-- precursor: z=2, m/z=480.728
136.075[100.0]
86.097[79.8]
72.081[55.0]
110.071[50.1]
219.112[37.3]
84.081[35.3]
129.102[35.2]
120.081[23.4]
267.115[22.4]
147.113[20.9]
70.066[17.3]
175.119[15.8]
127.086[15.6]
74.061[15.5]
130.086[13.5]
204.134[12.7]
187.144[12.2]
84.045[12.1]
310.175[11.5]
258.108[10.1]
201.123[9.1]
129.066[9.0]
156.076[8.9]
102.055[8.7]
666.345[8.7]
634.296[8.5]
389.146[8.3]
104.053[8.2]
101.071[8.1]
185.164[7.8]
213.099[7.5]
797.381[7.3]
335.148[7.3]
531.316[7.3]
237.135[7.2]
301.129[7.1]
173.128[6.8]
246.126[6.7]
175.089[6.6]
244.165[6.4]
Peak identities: 147.113 y1 +K, 310.175 y2 +Y, 666.345 y5 +EQV, 797.381 y6 +M, 129.102 y1-H2O, 130.086 y1-NH3, 267.115 a2, 389.146 internal-MEQ, 72.081 imm. V, 84.045 imm. E-H2O, 84.081 imm. K-NH3, 101.071 imm. Q, 102.055 imm. E, 104.053 imm. M, 136.075 imm. Y
Proposed peptides:
- YMEQVYK	high, 95%
Chemical formula: C44H65N9O13S | Explained intensity: 47% | Backbone bonds with an ion: 4 of 6 | Stretches of unproven order: E3-V5

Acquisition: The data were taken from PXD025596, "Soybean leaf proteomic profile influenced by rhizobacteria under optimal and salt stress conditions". Sampled organism(s): Glycine max. Sample details: material: leaf; setting: growth chamber, vermiculite; time: 28 days after planting. Protease used: trypsin. The instrument in this experiment was Q Exactive HF.